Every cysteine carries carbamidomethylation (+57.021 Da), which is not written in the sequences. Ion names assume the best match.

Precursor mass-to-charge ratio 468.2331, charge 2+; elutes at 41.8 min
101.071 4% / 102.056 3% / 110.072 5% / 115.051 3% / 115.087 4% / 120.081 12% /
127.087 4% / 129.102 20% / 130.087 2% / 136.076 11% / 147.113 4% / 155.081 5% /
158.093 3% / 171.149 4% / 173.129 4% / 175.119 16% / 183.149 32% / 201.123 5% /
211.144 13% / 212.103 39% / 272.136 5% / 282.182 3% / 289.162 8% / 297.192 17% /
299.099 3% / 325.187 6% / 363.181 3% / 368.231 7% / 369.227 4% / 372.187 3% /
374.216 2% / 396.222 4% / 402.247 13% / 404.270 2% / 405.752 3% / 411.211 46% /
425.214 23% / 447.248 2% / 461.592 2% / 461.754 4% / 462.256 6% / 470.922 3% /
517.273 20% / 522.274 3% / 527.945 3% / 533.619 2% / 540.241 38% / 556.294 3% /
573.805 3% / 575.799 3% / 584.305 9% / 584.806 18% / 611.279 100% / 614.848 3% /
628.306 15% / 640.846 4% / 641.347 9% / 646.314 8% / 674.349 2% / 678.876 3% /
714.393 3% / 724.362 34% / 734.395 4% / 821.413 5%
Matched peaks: 175.119: y1+ +R; 425.214: y3+ +SY; 540.241: y4+ +D; 611.279: y5+ +A; 724.362: y6+ +L; 821.413: y7+ +P; 411.211: y7++; 115.051: b2+ +GG; 212.103: b3+ +P; 325.187: b4+ +L; 396.222: b5+ +A; 158.093: y1-NH3+; 297.192: a4+; 368.231: a5+; 127.087: GP-CO internal; 155.081: GP internal; 183.149: PL-CO internal; 211.144: PL internal; 282.182: PLA internal; 136.076: Y immonium
Peptide: GGPLADSYR (secure)
Modified residues: none
Formula: C40H62N12O14
Mass error: +0.9 ppm
Explained intensity: 62%
Neutral mass: 934.452 Da

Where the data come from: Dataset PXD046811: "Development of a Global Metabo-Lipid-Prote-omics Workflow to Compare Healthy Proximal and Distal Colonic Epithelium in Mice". The biological source of the sample is Mus musculus. Sample conditions: genotype: wild type; health: healthy. Proteins were digested with trypsin. Spectra were acquired by HCD fragmentation; the instrument was Q Exactive HF-X.